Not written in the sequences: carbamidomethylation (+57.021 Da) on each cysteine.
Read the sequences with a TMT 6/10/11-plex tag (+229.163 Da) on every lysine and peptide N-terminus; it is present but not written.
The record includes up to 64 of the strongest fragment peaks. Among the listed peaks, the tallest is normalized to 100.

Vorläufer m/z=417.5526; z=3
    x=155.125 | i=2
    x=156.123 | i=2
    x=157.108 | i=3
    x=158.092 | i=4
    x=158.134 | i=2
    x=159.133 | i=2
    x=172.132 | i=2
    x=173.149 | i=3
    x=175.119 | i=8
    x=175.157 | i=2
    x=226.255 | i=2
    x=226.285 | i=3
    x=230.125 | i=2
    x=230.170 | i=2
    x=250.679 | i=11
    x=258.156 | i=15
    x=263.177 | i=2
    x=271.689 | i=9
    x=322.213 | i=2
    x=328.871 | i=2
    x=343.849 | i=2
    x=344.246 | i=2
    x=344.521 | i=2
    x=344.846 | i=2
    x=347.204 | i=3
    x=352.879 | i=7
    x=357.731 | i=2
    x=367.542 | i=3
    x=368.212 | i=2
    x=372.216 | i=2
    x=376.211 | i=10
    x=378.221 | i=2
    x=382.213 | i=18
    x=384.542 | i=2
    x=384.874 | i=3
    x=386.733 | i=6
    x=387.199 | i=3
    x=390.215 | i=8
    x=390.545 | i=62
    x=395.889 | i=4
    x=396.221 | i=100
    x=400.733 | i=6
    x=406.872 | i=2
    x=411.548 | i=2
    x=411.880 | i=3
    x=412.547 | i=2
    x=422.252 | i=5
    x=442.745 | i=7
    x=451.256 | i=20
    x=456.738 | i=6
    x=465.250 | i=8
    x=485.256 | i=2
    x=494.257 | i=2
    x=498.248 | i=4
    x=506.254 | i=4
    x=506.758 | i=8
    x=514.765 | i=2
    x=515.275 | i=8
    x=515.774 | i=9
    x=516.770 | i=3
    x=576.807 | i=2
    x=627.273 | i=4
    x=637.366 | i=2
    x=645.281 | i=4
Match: RREEEM[Oxidation]R
Probability: 70%
Next best: EREREM[Oxidation]R, 20%
Neutral mass: 1249.636 Da
Peak identities for the first candidate:
m/z 175.119: y1
m/z 271.689: b2^2
m/z 400.733: b4^2
m/z 465.250: b5^2
m/z 157.108: y1-18
m/z 158.092: y1-17
m/z 258.156: y2-64
m/z 387.199: y3-64
m/z 645.281: y5-64
m/z 263.177: b2-17^2
m/z 456.738: b5-17^2
m/z 396.221: precursor-64^3
m/z 411.548: precursor-18^3
m/z 411.880: precursor-17^3
m/z 230.170: tag ion

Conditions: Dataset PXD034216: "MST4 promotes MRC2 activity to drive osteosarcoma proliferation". The biological material was derived from Homo sapiens. The sample: strain: SaOS-2; material: osteosarcoma cells; tmt mix: MST4 overexpression and empty vector control, three replicates each. The proteins had been digested by trypsin. Spectra were acquired by HCD fragmentation; the instrument was Orbitrap Fusion.